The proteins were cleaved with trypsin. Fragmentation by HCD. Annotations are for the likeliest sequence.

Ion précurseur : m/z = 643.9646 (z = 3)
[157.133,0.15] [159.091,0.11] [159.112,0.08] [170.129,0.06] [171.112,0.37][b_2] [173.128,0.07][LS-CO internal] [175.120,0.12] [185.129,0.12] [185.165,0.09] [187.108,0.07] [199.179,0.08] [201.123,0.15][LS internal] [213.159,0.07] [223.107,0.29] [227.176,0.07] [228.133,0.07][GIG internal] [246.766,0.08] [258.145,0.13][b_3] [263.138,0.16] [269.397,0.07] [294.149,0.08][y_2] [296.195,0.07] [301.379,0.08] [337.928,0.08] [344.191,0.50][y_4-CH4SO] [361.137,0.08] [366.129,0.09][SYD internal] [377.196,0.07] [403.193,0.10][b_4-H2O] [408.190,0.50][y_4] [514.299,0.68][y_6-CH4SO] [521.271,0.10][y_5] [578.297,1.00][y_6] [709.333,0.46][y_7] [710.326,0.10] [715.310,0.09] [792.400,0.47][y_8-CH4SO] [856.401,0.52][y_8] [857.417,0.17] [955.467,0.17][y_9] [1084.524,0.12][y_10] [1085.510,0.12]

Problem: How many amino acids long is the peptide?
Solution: 17 residues long.

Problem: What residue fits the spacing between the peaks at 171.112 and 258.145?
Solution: They sit 87.033 apart, and that matches serine (S) (residue mass 87.032).

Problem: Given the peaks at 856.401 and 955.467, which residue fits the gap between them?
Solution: The gap comes to 99.066. The residue that fits is valine (V), residue mass 99.068.

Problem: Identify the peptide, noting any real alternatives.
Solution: GLSYDFYEVFMGIGGM(ox)K (99%)